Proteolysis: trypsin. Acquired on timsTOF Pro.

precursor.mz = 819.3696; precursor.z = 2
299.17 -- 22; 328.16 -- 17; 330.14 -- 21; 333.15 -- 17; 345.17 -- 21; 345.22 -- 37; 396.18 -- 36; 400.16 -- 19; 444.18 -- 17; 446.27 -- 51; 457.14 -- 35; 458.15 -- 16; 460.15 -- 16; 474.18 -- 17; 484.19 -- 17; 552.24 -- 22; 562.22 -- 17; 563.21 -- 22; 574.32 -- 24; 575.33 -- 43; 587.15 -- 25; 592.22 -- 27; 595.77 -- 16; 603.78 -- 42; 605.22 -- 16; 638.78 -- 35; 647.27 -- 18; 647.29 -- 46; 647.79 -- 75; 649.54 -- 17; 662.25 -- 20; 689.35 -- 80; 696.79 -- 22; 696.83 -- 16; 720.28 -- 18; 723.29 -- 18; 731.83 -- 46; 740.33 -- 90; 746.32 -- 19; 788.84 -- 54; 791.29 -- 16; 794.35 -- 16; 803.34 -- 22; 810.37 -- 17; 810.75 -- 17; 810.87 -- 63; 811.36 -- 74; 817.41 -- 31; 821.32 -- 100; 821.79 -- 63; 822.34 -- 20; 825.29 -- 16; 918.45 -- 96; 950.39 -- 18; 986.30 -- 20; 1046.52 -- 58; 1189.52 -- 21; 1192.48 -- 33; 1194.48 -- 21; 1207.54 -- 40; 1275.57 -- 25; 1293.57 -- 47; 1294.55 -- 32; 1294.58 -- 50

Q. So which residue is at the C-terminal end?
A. Arginine, i.e. R.

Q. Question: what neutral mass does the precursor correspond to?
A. 1636.725 Da. Working: subtract the proton mass 1.00728 from the m/z, then multiply by 2.

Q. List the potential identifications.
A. SASVSC[Carbamidomethyl]QTQDQTAVR
Assignment confidence: 99%

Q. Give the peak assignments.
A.
m/z 345.17: b4
m/z 345.22: y3
m/z 446.27: y4
m/z 574.32: y5
m/z 592.22: b6
m/z 603.78: y10++
m/z 638.78: y11-NH3++
m/z 647.29: y11++
m/z 689.35: y6
m/z 696.83: y12++
m/z 720.28: b7
m/z 731.83: y13-NH3++
m/z 740.33: y13++
m/z 803.34: b8-H2O
m/z 810.37: precursor-H2O++
m/z 810.87: precursor-NH3++
m/z 811.36: precursor-NH3++ isotope
m/z 817.41: y7
m/z 918.45: y8
m/z 1046.52: y9
m/z 1189.52: y10-NH3
m/z 1192.48: b11
m/z 1275.57: y11-H2O
m/z 1293.57: y11
m/z 1294.58: y11 isotope

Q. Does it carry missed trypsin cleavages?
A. Missed sites: 0.

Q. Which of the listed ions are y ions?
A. y3, y4, y5, y6, y7, y8, y9, y10, y11, y12 and y13.

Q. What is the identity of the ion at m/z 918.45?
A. The signal at m/z 918.45 is annotated y8: the last 8 residues (TQDQTAVR), charge 1+.